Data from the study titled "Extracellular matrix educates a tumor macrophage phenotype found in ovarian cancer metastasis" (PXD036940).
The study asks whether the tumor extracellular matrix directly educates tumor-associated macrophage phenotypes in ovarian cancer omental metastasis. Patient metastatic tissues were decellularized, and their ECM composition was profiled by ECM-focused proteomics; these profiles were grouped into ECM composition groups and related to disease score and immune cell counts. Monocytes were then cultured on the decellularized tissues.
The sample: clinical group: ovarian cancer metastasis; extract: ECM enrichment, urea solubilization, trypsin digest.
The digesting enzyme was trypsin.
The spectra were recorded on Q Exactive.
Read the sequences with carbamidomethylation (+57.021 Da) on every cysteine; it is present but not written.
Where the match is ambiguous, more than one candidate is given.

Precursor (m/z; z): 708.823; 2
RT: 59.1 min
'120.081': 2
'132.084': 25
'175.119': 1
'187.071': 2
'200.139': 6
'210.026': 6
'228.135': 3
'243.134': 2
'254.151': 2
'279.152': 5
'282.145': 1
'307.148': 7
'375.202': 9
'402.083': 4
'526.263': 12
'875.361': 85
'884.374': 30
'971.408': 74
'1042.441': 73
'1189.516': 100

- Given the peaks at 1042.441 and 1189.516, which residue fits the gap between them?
  Spacing 147.075 -> phenylalanine (F), residue mass 147.068.

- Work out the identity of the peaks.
  y1+ 175.119, y4+ 526.263, y8+ 884.374, y9+ 971.408, y10+ 1042.441, y11+ 1189.516, b2+ 228.135, b3+ 375.202, a2+ 200.139, int(GE) 187.071, imm F 120.081

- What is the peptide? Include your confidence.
  NLFASGEGDYSTR [99%]

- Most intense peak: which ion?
  The ion y11+ accounts for m/z 1189.516: the last 11 residues (FASGEGDYSTR), charge 1+.

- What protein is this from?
  Prolyl 4-hydroxylase subunit alpha-1 (P4HA1, P13674), residues 487 to 499.

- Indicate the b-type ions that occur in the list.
  b2 and b3.